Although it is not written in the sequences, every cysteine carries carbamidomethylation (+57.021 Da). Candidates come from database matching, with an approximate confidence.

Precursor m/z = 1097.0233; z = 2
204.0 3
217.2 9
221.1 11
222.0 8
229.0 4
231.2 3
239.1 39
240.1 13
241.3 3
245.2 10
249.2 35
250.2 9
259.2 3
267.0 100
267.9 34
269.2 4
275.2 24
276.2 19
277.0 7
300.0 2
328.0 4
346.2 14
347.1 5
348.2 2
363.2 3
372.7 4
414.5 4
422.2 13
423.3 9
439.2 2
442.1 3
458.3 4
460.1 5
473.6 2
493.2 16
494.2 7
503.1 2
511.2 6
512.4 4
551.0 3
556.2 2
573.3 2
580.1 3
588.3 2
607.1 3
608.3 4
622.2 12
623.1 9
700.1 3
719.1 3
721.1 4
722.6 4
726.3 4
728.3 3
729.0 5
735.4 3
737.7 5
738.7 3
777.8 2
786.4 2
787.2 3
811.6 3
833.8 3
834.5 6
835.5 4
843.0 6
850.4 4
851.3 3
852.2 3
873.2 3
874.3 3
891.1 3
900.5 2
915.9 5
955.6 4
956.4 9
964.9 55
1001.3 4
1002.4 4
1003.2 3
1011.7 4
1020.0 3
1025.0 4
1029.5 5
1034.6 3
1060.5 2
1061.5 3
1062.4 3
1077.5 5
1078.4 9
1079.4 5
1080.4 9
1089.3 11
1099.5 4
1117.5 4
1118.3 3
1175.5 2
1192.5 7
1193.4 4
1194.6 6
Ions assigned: 275.2 -> y_2 +KK, 422.2 -> y_3 +F, 493.2 -> y_4 +A, 622.2 -> y_5 +E, 1077.5 -> y_9, 1192.5 -> y_10 +D, 267.0 -> b_2 +HE, 511.2 -> b_4 +PF, 726.3 -> b_6 +TN, 873.2 -> b_7 +F, 1001.3 -> b_8 +Q, 1060.5 -> y_9-NH3, 1175.5 -> y_10-NH3, 346.2 -> b_3-H2O, 239.1 -> a_2, 494.2 -> y_4 isotope, 1193.4 -> y_10 isotope
Candidates, best first:
#1 HEPFTNFQDQNNVEAFKK (99%)
Chemical formula: C98H141N27O31
Monoisotopic mass: 2192.0287 Da
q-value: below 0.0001
Protein match: 1-pyrroline-5-carboxylate dehydrogenase 2 (putC, P94391)
Protein positions: 7-24
Taxon: Bacillus subtilis
Stretches of unproven order: H1-E2, P3-F4, T5-N6, Q10-V13

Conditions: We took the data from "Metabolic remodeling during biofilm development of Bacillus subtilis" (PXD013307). The sample was obtained from Bacillus subtilis subsp. subtilis NCIB 3610 = ATCC 6051 = DSM 10. Conditions of this sample: strain: NCIB 3610; material: pellicle biofilm cells; time: 28 h. The peptides result from digestion with trypsin. MS2 fragmentation method: HCD. MS2 resolution: low (0.5 m/z tolerance).